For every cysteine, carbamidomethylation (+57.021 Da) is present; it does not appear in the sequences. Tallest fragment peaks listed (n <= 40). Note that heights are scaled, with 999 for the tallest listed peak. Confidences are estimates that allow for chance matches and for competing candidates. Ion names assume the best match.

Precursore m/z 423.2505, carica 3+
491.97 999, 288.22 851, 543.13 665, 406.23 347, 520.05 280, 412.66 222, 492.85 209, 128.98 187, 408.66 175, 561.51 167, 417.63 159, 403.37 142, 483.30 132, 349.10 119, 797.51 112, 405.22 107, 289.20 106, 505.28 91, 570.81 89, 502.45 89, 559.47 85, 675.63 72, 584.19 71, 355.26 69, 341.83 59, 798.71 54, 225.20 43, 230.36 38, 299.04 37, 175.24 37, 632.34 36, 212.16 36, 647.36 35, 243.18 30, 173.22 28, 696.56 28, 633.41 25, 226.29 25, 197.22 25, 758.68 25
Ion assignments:
502.45  y4
559.47  y5 +G
696.56  y6 +H
349.10  y6++
405.22  y7++ +I
520.05  y9++ +QT
584.19  y10++ +K
355.26  b6++
561.51  b10++
128.98  y1-H2O
212.16  b2-H2O
417.63  precursor-H2O+++
Peptide: TKQTIHGILEK (confidence 0.99)
Modified residues: none
Theoretical neutral mass: 1266.7296 Da
Precursor error: +0.1 ppm
Bonds covered: 7 of 10
Precursor neutral mass: 1266.730 Da
Order not shown by the fragments: Q3-T4, I8-E10

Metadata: Protease used: trypsin. The fragment scans are low resolution (about ±0.5 m/z).